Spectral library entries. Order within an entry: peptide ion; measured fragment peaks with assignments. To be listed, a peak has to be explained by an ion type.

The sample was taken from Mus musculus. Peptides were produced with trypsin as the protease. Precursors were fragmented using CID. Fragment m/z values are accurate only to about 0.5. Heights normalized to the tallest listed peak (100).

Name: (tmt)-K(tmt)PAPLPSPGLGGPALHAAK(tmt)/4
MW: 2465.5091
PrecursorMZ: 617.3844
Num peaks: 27
328.27 26 y4++
376.27 21 y1
378.32 26 b3++
384.76 6 y5++
447.35 67 y2
448.45 8 y2 M+1
469.25 32 y13+++ or y7++
483.42 89 b5++
497.27 13 y8++
518.33 63 y3
519.24 10 y3 M+1
526.02 11 y9++
587.43 11 b1
610.77 9 y11++
613.11 12 parent-H2O++++
652.49 12 b9++
655.36 44 y4
659.55 33 y12++
674.11 100 b17+++
708.98 19 b10++
751.47 91 y14++
755.62 6 b3
766.06 66 b12++
850.15 62 b14++
856.56 15 y16++
906.73 56 b15++
965.65 21 b5
Match confidence: 0.99

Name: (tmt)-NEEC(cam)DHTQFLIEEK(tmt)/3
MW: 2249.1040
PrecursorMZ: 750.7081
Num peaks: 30
376.20 29 y1
377.22 5 y1 M+1
487.27 5 y2-H2O
505.25 53 y2
506.29 19 y2 M+1
507.80 24 b6++
558.40 35 b7++
613.13 23 b8-H2O++
622.41 84 b8++
634.33 90 y3
635.40 20 y3 M+1
695.64 100 b9++
743.47 17 b10-H2O++
747.33 29 y4
748.29 4 y4 M+1
809.15 100 b11++
825.01 6 y11++
860.38 42 y5
861.40 17 y5 M+1
873.67 79 b12++
877.20 12 b5
878.19 8 b5 M+1
938.34 39 b13++
1007.44 26 y6
1008.54 18 y6 M+1
1014.24 11 b6
1135.53 13 y7
1136.59 7 y7 M+1
1236.58 6 y8
1237.52 5 y8 M+1
Match confidence: 0.99

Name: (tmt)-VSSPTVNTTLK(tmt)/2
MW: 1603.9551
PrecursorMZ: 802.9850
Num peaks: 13
301.11 24 a1
329.16 55 b1
376.19 60 y1
416.18 26 b2
475.17 38 a3
489.19 19 y2
503.18 100 b3
590.28 29 y3
691.15 29 y4
886.48 42 y6-H2O or a7
1102.34 50 y8
1189.48 21 y9
1229.57 18 b10
Match confidence: 0.99

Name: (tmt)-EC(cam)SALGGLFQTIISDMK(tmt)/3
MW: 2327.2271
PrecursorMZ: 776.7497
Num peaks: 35
376.22 18 y1
377.26 2 y1 M+1
507.23 21 y2
508.20 2 y2 M+1
509.26 4 b8++
604.18 3 y3-H2O
622.21 27 y3
623.26 4 y3 M+1
677.09 3 b4
688.37 17 b11-H2O++
691.21 4 y4-H2O
697.43 20 b11++
709.23 27 y4
710.29 7 y4 M+1
741.30 4 y11++
744.95 100 b12-H2O++
753.88 38 b12++
770.81 2 parent-H2O+++
790.40 5 b5
804.29 4 y5-H2O
810.52 72 b13++
822.31 37 y5
823.47 8 y5 M+1
844.92 8 b14-H2O++
853.97 37 b14++
902.51 6 b15-H2O++
911.28 14 b15++
935.34 5 y6
936.36 1 y6 M+1
977.05 23 b16++
1017.29 7 b8
1018.23 2 b8 M+1
1036.44 3 y7
1292.51 2 b10
1293.66 1 b10 M+1
Match confidence: 0.99

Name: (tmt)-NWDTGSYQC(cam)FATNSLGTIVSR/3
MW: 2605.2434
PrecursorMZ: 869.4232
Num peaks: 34
262.12 15 y2
361.19 25 y3
362.21 4 y3 M+1
474.23 23 y4
475.20 7 y4 M+1
575.24 18 y5
576.28 5 y5 M+1
614.29 12 y6-H2O
632.20 51 y6
645.20 7 b3
646.25 4 b3 M+1
671.54 17 b9++
745.07 25 b10++ or y7
777.37 5 y14++
780.07 20 b11++
803.24 4 b5
822.09 12 b12-H2O++
830.99 24 b12++
902.55 4 y16++
931.61 63 b14++
946.20 11 y9
947.30 7 y9 M+1
979.19 78 b15-H2O++
1016.72 39 b16++
1047.36 10 y10
1053.24 8 b7
1054.37 5 b7 M+1
1058.22 22 b17-H2O++
1067.39 44 b17++
1114.52 71 b18-H2O++
1164.46 26 b8-NH3 or b19-H2O++
1173.42 100 b19++
1216.81 24 b20++
1488.44 4 b10
Match confidence: 0.99